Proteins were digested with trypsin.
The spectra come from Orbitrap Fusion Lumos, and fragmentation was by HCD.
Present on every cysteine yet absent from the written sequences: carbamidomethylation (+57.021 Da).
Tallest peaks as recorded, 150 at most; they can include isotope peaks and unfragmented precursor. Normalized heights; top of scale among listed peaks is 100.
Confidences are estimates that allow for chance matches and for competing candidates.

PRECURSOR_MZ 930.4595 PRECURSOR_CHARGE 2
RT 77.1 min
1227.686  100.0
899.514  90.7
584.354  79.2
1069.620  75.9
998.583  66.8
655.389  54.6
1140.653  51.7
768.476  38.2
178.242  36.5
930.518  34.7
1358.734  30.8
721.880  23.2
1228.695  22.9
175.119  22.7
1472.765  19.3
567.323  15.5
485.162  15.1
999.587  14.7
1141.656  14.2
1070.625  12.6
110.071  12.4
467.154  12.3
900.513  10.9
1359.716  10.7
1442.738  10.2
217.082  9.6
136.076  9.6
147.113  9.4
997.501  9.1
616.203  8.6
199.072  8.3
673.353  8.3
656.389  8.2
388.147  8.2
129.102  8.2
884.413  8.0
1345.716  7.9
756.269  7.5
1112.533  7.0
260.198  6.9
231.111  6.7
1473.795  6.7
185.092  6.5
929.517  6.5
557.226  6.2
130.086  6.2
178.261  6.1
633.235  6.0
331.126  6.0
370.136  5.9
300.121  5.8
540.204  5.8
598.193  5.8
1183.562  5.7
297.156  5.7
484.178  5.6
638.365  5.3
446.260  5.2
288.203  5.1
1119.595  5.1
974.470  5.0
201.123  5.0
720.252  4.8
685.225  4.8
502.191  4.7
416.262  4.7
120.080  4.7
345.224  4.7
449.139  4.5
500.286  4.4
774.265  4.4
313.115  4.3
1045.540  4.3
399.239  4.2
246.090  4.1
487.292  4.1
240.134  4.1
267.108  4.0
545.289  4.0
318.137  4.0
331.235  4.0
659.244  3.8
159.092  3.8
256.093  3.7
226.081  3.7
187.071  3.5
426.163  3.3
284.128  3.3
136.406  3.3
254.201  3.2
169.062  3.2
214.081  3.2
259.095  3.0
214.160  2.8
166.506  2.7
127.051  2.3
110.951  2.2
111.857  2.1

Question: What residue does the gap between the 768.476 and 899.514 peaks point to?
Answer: That is a gap of 131.038, so it matches methionine (M) (residue mass 131.040).

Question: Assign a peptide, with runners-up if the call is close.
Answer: GGGSENMSAAVMLAPAAGIR
ID confidence: very strong, 99%

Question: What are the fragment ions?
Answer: y1+ at 175.119, internal SE-H2O at 199.072, internal SE at 217.082, internal APA at 240.134, internal NM at 246.090, y2+ at 288.203, internal PAAG at 297.156, internal SEN-H2O at 313.115, internal SEN at 331.126, y3+ at 345.224, b5-H2O+ at 370.136, b5+ at 388.147, y4-NH3+ at 399.239, y4+ at 416.262, b6-H2O+ at 484.178, b6-NH3+ at 485.162, y5+ at 487.292, b6+ at 502.191, y6-NH3+ at 567.323, y6+ at 584.354, b7-NH3+ at 616.203, b7+ at 633.235, y7-NH3+ at 638.365, y7+ at 655.389, y7+ isotope at 656.389, b8+ at 720.252, y8+ at 768.476, b9-NH3+ at 774.265, y9+ at 899.514, y9+ isotope at 900.513, y10+ at 998.583, y10+ isotope at 999.587, y11+ at 1069.620, y11+ isotope at 1070.625, y12+ at 1140.653, y12+ isotope at 1141.656, y13+ at 1227.686, y13+ isotope at 1228.695, y14+ at 1358.734, y15+ at 1472.765

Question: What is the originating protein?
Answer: Fumarase alpha subunit (Moth_2283, Q2RG69), residues 147 to 166 (other genes whose proteins hold it: 1).

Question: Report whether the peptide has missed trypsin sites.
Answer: None present.

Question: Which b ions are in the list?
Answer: b5, b6, b7 and b8.